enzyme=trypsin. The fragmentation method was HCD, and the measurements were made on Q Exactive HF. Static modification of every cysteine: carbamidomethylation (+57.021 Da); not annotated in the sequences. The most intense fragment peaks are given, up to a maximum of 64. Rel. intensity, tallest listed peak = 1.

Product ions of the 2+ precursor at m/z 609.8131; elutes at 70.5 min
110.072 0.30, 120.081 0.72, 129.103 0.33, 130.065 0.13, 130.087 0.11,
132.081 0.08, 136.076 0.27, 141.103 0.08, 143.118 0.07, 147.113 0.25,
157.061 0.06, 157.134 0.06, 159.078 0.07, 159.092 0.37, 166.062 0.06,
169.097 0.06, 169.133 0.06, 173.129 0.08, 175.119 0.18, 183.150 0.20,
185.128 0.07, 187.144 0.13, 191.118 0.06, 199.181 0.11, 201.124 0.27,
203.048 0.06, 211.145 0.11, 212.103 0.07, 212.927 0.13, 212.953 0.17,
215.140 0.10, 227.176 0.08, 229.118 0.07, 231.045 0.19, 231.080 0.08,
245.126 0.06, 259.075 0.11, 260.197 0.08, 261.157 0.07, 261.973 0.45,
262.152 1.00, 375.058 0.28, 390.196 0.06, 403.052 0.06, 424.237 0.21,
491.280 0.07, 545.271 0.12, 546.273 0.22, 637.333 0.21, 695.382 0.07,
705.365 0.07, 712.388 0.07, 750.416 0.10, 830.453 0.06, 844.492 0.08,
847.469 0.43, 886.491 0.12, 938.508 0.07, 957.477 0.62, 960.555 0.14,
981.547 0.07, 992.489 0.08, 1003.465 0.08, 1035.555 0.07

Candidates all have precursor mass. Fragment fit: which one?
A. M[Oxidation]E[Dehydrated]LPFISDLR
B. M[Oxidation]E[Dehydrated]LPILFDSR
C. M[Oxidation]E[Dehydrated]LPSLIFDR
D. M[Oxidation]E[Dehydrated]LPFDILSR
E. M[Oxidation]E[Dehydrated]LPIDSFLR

B

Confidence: 90%
Interpreted peaks:
m/z 120.08: Imm-F
m/z 175.12: y1
m/z 231.08: a2
m/z 245.13: y2-17
m/z 259.08: b2
m/z 262.15: y2
m/z 424.24: y7(2+)
m/z 637.33: y5
m/z 695.38: b6
m/z 750.42: y6
m/z 847.47: y7
m/z 957.48: b8
m/z 960.56: y8